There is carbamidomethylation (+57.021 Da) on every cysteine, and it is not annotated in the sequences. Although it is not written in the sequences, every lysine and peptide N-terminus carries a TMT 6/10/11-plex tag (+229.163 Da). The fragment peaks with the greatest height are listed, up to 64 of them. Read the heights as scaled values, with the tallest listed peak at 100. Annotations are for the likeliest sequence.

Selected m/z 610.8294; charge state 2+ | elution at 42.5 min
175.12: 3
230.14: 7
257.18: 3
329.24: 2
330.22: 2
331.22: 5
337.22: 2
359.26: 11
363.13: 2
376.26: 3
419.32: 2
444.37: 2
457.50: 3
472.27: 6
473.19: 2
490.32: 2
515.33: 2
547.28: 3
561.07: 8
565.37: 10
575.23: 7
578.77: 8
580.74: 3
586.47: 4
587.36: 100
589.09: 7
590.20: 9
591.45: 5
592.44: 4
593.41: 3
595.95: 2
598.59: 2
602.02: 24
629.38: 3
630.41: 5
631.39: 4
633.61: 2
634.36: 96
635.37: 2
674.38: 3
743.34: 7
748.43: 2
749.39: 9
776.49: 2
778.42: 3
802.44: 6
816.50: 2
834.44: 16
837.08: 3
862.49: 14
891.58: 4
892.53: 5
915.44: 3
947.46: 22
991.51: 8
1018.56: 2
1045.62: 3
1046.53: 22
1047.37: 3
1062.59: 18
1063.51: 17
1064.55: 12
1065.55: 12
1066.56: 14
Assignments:
175.12 y1
547.28 y4
634.36 y5
749.39 y6
862.49 y7
359.26 b1
472.27 b2
587.36 b3
674.38 b4
834.44 b5
947.46 b6
1046.53 b7
257.18 y2-NH3
331.22 a1
444.37 a2
1018.56 a7
602.02 parent-H2O 2+
473.19 b2 iso1
635.37 y5 iso1
1047.37 b7 iso1
Top hit: ELDSCLVR
Confidence: confident, 99%
Mods: only the fixed ones
Intensity explained: 60%
Bonds covered: 7 of 7
From protein: Golgin subfamily A member 4 (GOLGA4, Q13439)
Residues: 1858-1865
Species: Homo sapiens
Observed mass: 1219.644 Da

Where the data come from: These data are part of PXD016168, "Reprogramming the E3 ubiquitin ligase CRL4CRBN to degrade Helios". Sample source (organism): Homo sapiens. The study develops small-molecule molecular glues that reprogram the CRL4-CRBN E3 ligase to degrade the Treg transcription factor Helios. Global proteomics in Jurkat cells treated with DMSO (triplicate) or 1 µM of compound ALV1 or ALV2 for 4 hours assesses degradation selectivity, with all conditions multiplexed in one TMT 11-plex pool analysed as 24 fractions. Protease for the digest: trypsin. Mass spectrometer Orbitrap Fusion Lumos, fragmentation CID. Expect fragment mass errors of up to 0.5 m/z.